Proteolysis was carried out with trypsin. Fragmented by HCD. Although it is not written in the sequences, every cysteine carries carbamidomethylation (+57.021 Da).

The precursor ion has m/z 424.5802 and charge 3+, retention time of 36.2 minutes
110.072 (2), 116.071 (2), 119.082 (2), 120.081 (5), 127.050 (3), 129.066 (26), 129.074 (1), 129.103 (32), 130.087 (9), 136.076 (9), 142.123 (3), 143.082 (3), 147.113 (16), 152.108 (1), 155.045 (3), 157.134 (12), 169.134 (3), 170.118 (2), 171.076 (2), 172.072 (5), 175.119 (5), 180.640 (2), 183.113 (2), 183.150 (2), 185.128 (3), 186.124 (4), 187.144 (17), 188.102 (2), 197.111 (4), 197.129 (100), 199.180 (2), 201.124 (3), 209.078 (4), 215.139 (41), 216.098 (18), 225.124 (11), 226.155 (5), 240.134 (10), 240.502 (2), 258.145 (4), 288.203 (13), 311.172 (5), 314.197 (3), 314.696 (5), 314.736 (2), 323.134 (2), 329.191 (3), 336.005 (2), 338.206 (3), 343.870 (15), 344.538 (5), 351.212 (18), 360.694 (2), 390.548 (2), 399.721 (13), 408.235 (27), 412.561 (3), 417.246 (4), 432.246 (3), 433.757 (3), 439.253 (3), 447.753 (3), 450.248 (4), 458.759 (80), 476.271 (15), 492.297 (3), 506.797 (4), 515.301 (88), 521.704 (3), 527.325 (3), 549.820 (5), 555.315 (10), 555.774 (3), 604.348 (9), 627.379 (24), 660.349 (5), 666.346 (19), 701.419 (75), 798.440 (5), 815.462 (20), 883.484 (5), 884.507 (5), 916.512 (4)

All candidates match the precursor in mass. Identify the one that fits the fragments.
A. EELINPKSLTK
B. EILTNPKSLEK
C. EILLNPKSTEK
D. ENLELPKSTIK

Option: B; peptide: EILTNPKSLEK. Matches (b and y ions) = 1 for A, 10 for B, 4 for C and 1 for D.

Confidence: confident, 99%
What each peak is: 515.301 y9^2; 458.759 y8^2; 701.419 y6; 215.139 a2; 129.103 y1-H2O; 408.235 y7^2; 815.462 y7; 351.212 y6^2; 216.098 internal TN; 147.113 y1; 476.271 y4; 343.870 y9^3; 399.721 y7-NH3^2; 225.124 b2-H2O; 555.315 internal PKSLE; 130.087 y1-NH3; 226.155 internal PK; 883.484 b8; 798.440 y7-NH3; 916.512 y8; 450.248 y8-NH3^2; 258.145 y2-H2O; 338.206 b3-H2O; 201.124 internal SL; 439.253 b4-H2O; 188.102 internal TN-CO; 183.113 internal SL-H2O